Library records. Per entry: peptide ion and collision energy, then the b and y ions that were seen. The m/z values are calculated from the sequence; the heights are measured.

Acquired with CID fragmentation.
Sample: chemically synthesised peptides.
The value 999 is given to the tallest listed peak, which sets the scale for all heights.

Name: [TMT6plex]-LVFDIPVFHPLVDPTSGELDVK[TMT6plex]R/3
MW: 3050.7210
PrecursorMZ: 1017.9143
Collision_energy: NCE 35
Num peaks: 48
343.254 114 b1
430.282 29 y5 2+
442.323 86 b2
523.314 57 y7 2+
532.377 29 y2
566.830 29 y8 2+
589.391 57 b3
617.354 57 y9 2+
631.445 200 y3
649.379 200 b9 2+
665.880 999 y10 2+
697.905 143 b10 2+
704.418 799 b4
746.472 86 y4
754.447 200 b11 2+
772.928 29 y12 2+
803.982 171 b12 2+
817.502 514 b5
829.470 57 y13 2+
859.556 86 y5
861.495 599 b13 2+
877.996 657 y14 2+
914.555 200 b6
946.526 257 y15 2+
960.545 114 b15 2+
988.599 285 y6
1004.061 228 b16 2+
1045.620 143 y7
1069.594 57 y17 2+
1118.120 485 y18 2+
1132.652 200 y8
1153.635 200 b19 2+
1160.692 428 b8
1174.662 742 y19 2+
1211.149 228 b20 2+
1232.176 86 y20 2+
1233.700 114 y9
1297.751 257 b9
1305.710 114 y21 2+
1330.753 999 y10
1355.244 143 y22 2+
1439.312 114 b22 2+
1445.780 228 y11
1544.848 57 y12
1606.956 57 b12
1657.932 57 y13
1721.983 400 b13
1754.985 228 y14

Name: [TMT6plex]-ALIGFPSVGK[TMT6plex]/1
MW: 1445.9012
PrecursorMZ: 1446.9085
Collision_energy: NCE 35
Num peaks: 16
414.291 70 b2
433.297 130 y2
527.375 180 b3
532.366 60 y3
584.397 300 b4
619.398 20 y4
716.450 999 y5
731.465 460 b5
828.518 20 b6
863.519 140 y6
915.550 110 b7
920.540 490 y7
1014.619 150 b8
1033.624 140 y8
1071.640 70 b9
1146.708 100 y9

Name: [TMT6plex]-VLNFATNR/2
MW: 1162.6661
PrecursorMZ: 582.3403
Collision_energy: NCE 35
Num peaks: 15
175.119 110 y1
231.127 40 y4 2+
289.162 40 y2
329.239 519 b1
390.210 50 y3
442.323 290 b2
461.247 110 y4
556.366 529 b3
608.315 160 y5
703.434 490 b4
722.358 380 y6
774.471 649 b5
835.442 999 y7
875.519 340 b6
989.562 370 b7

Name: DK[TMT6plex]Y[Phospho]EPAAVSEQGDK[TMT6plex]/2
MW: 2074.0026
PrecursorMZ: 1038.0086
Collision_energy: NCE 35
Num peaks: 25
376.276 150 y1
473.292 110 b2
491.303 20 y2
548.324 30 y3
615.830 10 y10 2+
676.383 80 y4
716.322 20 b3
792.861 30 b12 2+
805.425 20 y5
845.364 100 b4
892.457 170 y6
942.417 30 b5
980.495 999 y13 2+
991.526 120 y7
1013.454 100 b6
1062.563 80 y8
1084.491 40 b7
1183.560 90 b8
1230.653 130 y10
1359.695 30 y11
1399.634 20 b10
1527.693 20 b11
1584.714 30 b12
1602.725 30 y12
1699.741 110 b13

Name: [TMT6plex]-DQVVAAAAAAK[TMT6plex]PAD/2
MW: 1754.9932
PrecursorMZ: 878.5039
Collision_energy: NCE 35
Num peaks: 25
345.197 270 b1
473.256 60 b2
572.324 80 b3
642.380 30 y12 2+
659.393 90 y4
671.393 120 b4
706.409 20 y13 2+
727.940 999 b11 2+
730.430 70 y5
742.430 110 b5
776.467 40 b12 2+
801.467 90 y6
811.985 190 b13 2+
813.467 110 b6
884.504 40 b7
943.541 80 y8
955.541 80 b8
1014.578 70 y9
1026.578 80 b9
1085.615 110 y10
1097.615 70 b10
1184.684 70 y11
1283.752 30 y12
1411.811 230 y13
1454.873 20 b11

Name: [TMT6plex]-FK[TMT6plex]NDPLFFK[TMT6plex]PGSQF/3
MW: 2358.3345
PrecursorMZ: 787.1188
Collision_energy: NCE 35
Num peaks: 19
377.239 10 b1
424.773 20 b3 2+
446.758 10 y6 2+
482.287 999 b4 2+
530.813 10 b5 2+
535.251 110 y5
587.355 80 b6 2+
650.369 20 y9 2+
660.889 70 b7 2+
698.895 20 y10 2+
734.497 80 b2
756.408 629 y11 2+
892.509 50 y6
913.053 370 b9 2+
963.566 60 b4
1033.606 10 b12 2+
1039.577 50 y7
1186.646 40 y8
1396.783 290 y10

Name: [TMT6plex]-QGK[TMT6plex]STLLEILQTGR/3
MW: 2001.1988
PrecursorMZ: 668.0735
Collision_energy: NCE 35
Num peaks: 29
333.188 41 y3
358.229 102 b1
386.758 102 b3 2+
415.250 61 b2
430.274 143 b4 2+
461.247 82 y4
480.798 449 b5 2+
537.340 510 b6 2+
572.340 20 y10 2+
574.331 245 y5
593.882 612 b7 2+
615.856 20 y11 2+
658.403 999 b8 2+
687.415 387 y6
714.945 918 b9 2+
771.487 428 b10 2+
772.508 61 b3
794.485 61 y12 2+
816.457 347 y7
822.996 591 y13 2+
835.516 326 b11 2+
886.040 82 b12 2+
914.551 306 b13 2+
929.541 326 y8
1042.625 143 y9
1073.672 20 b6
1143.673 61 y10
1230.705 82 y11
1315.799 20 b8

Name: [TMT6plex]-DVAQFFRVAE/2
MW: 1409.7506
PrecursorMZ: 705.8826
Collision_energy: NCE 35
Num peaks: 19
219.098 20 y2
318.166 10 y3
345.197 500 b1
444.266 250 b2
474.267 80 y4
515.303 240 b3
533.788 110 y9 2+
547.303 999 b7 2+
596.837 340 b8 2+
621.336 130 y5
632.356 529 b9 2+
643.361 539 b4
768.404 160 y6
790.430 470 b5
896.462 150 y7
937.498 200 b6
967.500 430 y8
1066.568 529 y9
1093.599 10 b7

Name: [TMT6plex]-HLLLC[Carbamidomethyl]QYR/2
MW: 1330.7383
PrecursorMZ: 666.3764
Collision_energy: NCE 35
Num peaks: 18
338.182 40 y2
353.744 50 b4 2+
367.229 549 b1
433.760 60 b5 2+
466.241 60 y3
480.313 490 b2
483.266 10 y7 2+
497.789 70 b6 2+
579.321 60 b7 2+
593.397 609 b3
626.271 280 y4
706.481 440 b4
739.356 430 y5
852.440 809 y6
866.512 130 b5
965.524 999 y7
994.571 190 b6
1157.634 150 b7

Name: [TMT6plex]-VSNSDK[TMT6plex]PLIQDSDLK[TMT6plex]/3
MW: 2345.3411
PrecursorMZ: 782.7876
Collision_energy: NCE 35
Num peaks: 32
329.239 60 b1
376.276 190 y1
416.271 20 b2
489.360 509 y2
524.298 10 y7 2+
530.314 40 b3
545.319 150 b6 2+
593.845 20 b7 2+
604.387 70 y3
617.346 40 b4
629.366 90 y9 2+
650.387 270 b8 2+
691.419 410 y4
706.929 410 b9 2+
732.373 809 b5
770.959 350 b10 2+
806.446 130 y5
807.995 999 y10 2+
828.472 699 b11 2+
865.509 50 y11 2+
871.988 60 b12 2+
909.025 50 y12 2+
929.502 749 b13 2+
934.504 120 y6
966.046 40 y13 2+
986.044 60 b14 2+
1009.562 180 y14 2+
1047.588 80 y7
1089.630 60 b6
1160.672 30 y8
1257.725 110 y9
1412.851 10 b9

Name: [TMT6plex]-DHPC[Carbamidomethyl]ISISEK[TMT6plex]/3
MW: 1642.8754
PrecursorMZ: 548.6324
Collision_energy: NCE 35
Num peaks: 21
290.158 10 b3 2+
345.197 40 b1
370.173 290 b4 2+
376.276 200 y1
426.715 509 b5 2+
453.279 20 y6 2+
470.231 250 b6 2+
482.256 809 b2
505.318 240 y2
526.773 220 b7 2+
533.294 20 y7 2+
570.289 80 b8 2+
581.821 909 y8 2+
592.350 999 y3
634.811 120 b9 2+
705.434 190 y4
739.339 20 b4
792.466 340 y5
852.424 20 b5
905.551 90 y6
939.456 20 b6

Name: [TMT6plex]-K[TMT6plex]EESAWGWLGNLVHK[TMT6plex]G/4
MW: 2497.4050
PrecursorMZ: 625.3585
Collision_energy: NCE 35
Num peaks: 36
285.682 320 y3 2+
294.218 13 b1 2+
335.216 77 y4 2+
358.739 64 b2 2+
391.758 51 y5 2+
423.260 64 b3 2+
433.297 346 y2
448.779 26 y6 2+
466.776 38 b4 2+
477.290 77 y7 2+
502.295 90 b5 2+
522.963 13 y12 3+
533.832 38 y8 2+
551.974 26 y13 3+
570.356 999 y3
587.428 26 b1
595.335 26 b6 2+
638.002 51 y15 3+
669.424 307 y4
689.379 269 b14 3+
716.885 397 b8 2+
748.422 38 y11 2+
773.427 269 b9 2+
782.509 128 y5
783.941 26 y12 2+
801.938 320 b10 2+
808.465 13 b15 3+
827.457 51 y13 2+
845.513 64 b3
858.959 577 b11 2+
891.978 26 y14 2+
896.552 13 y6
915.501 577 b12 2+
953.573 38 y7
956.499 51 y15 2+
965.035 359 b13 2+

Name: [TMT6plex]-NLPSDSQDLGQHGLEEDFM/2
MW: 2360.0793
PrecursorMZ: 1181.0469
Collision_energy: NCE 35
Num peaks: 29
344.213 50 b1
457.297 180 b2
641.382 30 b4
756.409 559 b5
761.378 120 b12 2+
789.889 180 b13 2+
840.344 20 y7
843.441 40 b6
846.431 180 b14 2+
910.952 270 b15 2+
952.902 50 y17 2+
971.500 90 b7
975.474 230 b16 2+
977.403 230 y8
1032.987 999 b17 2+
1086.526 609 b8
1106.521 190 b18 2+
1162.483 80 y10
1199.611 140 b9
1256.632 90 b10
1275.567 250 y11
1384.691 300 b11
1390.594 50 y12
1521.750 180 b12
1578.771 20 b13
1605.685 250 y14
1691.855 20 b14
1720.712 20 y15
1904.797 120 y17

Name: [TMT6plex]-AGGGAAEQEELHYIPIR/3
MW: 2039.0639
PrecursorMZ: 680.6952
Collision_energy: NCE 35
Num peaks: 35
288.203 10 y2
301.207 80 b1
358.229 20 b2
385.256 539 y3
399.735 300 y6 2+
415.250 60 b3
456.277 80 y7 2+
472.272 50 b4
498.340 350 y4
520.798 80 y8 2+
543.309 370 b5
585.319 70 y9 2+
614.346 460 b6
649.349 360 y10 2+
661.403 999 y5
690.341 569 b12 2+
713.870 30 y11 2+
743.389 529 b7
749.388 100 y12 2+
771.873 929 b13 2+
784.907 50 y13 2+
798.462 779 y6
828.415 829 b14 2+
841.928 20 y15 2+
870.439 70 y16 2+
871.447 260 b8
876.941 20 b15 2+
911.546 180 y7
933.483 180 b16 2+
1000.490 170 b9
1040.589 120 y8
1129.532 200 b10
1169.631 80 y9
1242.616 370 b11
1297.690 20 y10